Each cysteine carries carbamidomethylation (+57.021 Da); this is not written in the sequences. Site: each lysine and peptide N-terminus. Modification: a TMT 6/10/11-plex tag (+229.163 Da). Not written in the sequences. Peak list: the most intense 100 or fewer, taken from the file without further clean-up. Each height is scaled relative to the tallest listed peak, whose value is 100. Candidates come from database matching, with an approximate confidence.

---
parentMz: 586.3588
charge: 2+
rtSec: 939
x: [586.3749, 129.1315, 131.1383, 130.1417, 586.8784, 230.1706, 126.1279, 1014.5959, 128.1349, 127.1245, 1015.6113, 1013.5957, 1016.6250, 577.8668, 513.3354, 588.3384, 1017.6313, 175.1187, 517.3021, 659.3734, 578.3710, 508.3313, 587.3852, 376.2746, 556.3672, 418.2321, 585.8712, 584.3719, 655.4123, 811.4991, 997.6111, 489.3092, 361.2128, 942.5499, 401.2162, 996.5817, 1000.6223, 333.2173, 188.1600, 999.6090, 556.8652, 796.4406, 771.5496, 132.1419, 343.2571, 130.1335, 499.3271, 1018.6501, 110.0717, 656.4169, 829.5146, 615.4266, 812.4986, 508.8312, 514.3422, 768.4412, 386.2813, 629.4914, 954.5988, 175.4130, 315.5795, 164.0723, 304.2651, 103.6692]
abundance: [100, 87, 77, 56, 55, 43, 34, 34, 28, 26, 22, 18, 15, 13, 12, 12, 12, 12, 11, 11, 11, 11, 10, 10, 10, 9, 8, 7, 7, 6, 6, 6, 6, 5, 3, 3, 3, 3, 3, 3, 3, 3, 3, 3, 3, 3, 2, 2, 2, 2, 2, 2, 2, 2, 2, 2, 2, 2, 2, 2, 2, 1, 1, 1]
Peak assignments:
mz,ion
376.2746,y1
513.3354,y2
584.3719,y3
655.4123,y4
811.4991,y6
361.2128,b1
418.2321,b2
517.3021,b3
588.3384,b4
659.3734,b5
796.4406,b6
333.2173,a1
489.3092,a3
768.4412,a6
110.0717,H immonium
230.1706,whole tag
126.1279,tag reporter
127.1245,tag reporter
128.1349,tag reporter
129.1315,tag reporter
130.1335,tag reporter
130.1417,tag reporter
131.1383,tag reporter
132.1419,tag reporter M+1
514.3422,y2 M+1
656.4169,y4 M+1
812.4986,y6 M+1
Proposed peptide: MGVAAHK 90%
Modifications: only the fixed ones
Molecular formula: C46[13C]8H92N12[15N]2O12S
Monoisotopic mass: 1170.6949 Da
Matched intensity: 55%
Cleavages seen: 6 of 6
Order taken from the database: none

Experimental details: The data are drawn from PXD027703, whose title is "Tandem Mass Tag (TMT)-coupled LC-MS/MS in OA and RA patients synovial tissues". organism=Homo sapiens. Proteins were proteolysed with trypsin. How were the spectra acquired? On Q Exactive, using HCD.